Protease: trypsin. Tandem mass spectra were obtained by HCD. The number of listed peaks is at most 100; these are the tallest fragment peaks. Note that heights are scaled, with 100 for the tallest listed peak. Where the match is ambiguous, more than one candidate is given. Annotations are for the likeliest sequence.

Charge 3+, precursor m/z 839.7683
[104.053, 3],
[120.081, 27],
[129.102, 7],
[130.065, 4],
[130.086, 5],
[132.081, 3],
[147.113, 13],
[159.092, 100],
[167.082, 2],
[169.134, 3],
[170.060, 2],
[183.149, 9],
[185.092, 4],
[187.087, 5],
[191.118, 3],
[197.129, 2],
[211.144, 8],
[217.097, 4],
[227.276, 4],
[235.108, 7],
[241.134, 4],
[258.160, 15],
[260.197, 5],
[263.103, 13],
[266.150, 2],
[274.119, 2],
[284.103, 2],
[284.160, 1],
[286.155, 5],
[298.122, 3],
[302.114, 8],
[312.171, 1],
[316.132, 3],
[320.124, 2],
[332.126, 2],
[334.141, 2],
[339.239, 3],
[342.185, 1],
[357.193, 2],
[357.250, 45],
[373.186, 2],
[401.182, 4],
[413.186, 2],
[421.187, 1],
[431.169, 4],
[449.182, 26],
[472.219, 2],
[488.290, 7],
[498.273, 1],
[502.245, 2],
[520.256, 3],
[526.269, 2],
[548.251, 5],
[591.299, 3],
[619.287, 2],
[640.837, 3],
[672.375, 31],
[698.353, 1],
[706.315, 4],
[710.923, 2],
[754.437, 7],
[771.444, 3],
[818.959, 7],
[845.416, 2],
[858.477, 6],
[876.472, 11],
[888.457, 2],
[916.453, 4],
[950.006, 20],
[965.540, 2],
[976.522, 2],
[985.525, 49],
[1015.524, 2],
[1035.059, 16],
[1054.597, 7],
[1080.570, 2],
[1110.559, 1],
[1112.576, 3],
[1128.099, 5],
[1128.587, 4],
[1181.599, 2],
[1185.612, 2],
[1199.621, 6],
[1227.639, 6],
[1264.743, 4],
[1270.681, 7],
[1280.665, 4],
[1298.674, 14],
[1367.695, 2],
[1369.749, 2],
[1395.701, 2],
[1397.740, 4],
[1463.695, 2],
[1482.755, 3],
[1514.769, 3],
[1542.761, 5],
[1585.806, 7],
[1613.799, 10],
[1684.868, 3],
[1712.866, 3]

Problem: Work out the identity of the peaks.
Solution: 104.05 Imm-M; 120.08 Imm-F; 129.10 y1-H2O; 130.09 y1-NH3; 147.11 y1; 159.09 Imm-W; 167.08 internal PS-H2O; 169.13 internal PV-CO; 183.15 internal PL-CO; 185.09 internal PS; 197.13 internal PV; 211.14 internal PL; 235.11 a2; 258.16 internal WV-CO; 260.20 y2; 263.10 b2; 266.15 internal PVS-H2O; 274.12 internal DW-CO; 284.16 internal PVS; 286.16 internal WV; 298.12 internal PSM-H2O; 302.11 internal DW; 316.13 internal PSM; 334.14 internal AFD; 339.24 y3-H2O; 342.19 internal MPL; 357.19 internal WVA; 357.25 y3; 373.19 internal ESR; 401.18 internal DWV; 413.19 internal PSMP; 421.19 a3; 431.17 b3-H2O; 449.18 b3; 472.22 internal DWVA; 488.29 y4; 520.26 a4; 526.27 internal PSMPL; 548.25 b4; 619.29 b5; 672.38 y6; 710.92 y13++; 754.44 y14++; 771.44 y7; 818.96 y15++; 858.48 y8; 876.47 y16++; 950.01 y17++; 976.52 y18-H2O++; 985.53 y18++; 1035.06 y19++; 1054.60 y10; 1128.10 y20++; 1185.61 y21++; 1264.74 y12; 1463.70 b12

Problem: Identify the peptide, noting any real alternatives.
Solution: FDWVAFDESRPLPVSVPSMPLK
Estimated probability: 0.99

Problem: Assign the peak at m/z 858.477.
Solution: That's y8 at m/z 858.477, in other words the last 8 residues (SVPSMPLK), charge 1+.

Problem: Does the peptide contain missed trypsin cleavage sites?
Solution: No.

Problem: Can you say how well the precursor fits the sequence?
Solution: A theoretical m/z of 839.7664 puts the error at +2.3 ppm.

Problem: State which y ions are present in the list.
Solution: y1, y2, y3, y4, y6, y7, y8, y10, y12, y13, y14, y15, y16, y17, y18, y19, y20 and y21.